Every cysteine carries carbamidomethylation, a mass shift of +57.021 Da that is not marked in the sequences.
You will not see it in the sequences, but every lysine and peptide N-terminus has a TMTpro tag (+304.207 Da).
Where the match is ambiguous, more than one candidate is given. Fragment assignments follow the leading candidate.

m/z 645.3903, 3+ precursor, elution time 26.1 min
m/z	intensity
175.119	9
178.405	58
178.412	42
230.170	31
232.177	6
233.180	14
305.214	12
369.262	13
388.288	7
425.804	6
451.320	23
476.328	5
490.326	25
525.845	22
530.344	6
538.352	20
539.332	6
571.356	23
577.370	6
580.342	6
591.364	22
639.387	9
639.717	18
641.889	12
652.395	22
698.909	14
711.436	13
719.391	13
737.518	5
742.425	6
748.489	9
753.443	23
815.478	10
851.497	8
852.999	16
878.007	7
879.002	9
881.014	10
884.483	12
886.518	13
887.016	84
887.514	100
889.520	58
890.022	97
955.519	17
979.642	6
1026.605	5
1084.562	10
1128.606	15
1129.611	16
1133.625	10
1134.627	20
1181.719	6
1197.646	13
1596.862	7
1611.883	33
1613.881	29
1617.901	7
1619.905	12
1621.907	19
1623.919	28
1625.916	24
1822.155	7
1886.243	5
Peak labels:
ion	m/z
y1	451.320
y2	538.352
y3	652.395
y4	753.443
y5	884.483
y6	955.519
y7	1084.562
y8	1197.646
b1	737.518
b1++	369.262
b2++	425.804
b3	979.642
b3++	490.326
b4++	525.845
b5	1181.719
b5++	591.364
b6++	641.889
b7++	698.909
b8++	742.425
p-H2O+++	639.387
p-NH3+++	639.717
cleaved tag	305.214
Ranking: {"KLEAMTNSK": "99%"}
Modifications: only the fixed ones
Molecular formula: C66[13C]21H151N15[15N]6O24S
Calculated mass: 1933.1488 Da
Mass error: +0.1 ppm
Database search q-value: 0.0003
Order taken from the database: none

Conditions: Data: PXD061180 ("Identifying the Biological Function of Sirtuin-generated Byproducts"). Organism(s): Homo sapiens. Sample details: strain: HCT116; material: cell lysate; extract: soluble fraction after 48-58 °C heat gradient; multiplexed treatments: water control, O-acetyl-ADP-ribose, ADP-ribose, nicotinamide, NAD, AMP (1 mM each). Proteins were proteolysed with trypsin. The mass spectrometer used was Orbitrap Fusion Lumos, with HCD as the fragmentation method.